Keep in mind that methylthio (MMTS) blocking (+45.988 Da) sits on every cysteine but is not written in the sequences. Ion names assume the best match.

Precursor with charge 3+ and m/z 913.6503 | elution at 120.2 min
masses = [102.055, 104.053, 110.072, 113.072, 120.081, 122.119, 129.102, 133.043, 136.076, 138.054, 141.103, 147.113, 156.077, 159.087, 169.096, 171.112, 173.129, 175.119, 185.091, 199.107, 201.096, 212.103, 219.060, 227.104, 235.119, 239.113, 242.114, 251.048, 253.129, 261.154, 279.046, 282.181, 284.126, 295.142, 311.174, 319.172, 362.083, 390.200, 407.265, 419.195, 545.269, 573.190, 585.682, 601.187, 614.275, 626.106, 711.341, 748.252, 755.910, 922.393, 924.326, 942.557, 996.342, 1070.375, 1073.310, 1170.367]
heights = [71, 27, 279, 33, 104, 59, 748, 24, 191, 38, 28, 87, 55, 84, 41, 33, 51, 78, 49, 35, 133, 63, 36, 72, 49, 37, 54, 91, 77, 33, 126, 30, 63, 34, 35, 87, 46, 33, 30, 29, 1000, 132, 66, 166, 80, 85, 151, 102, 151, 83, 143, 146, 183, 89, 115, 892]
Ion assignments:
mz,ion
175.12,y1 +R
319.17,y3 +GS
545.27,y5 +PE
924.33,y8 +DCD
1073.31,y9 +C
1170.37,y10 +P
585.68,y10 2+
996.34,y18 2+
279.05,b2 +CE
601.19,b5 +ANH
748.25,b6 +F
251.05,a2
573.19,a5
199.11,internal PE-CO
227.10,internal PE
284.13,internal GPE
362.08,internal PCD
626.11,internal PCDCD
102.06,E immonium
110.07,H immonium
120.08,F immonium
Best candidate: CEANHFGFGPEGCKPCDCDPEGSR
Conf.: highly likely, 90%
PTMs: only the fixed ones; Monoisotopic mass: 2737.9279 Da; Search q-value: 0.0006; Measured neutral mass: 2737.929 Da

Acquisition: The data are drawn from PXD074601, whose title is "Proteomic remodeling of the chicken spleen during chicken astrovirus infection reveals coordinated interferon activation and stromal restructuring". This sample is of Gallus gallus origin. Sample conditions: strain: specific-pathogen-free White Leghorn; material: spleen; time: 4 days post-infection. Proteins were cut into peptides with trypsin. MS used: Q Exactive.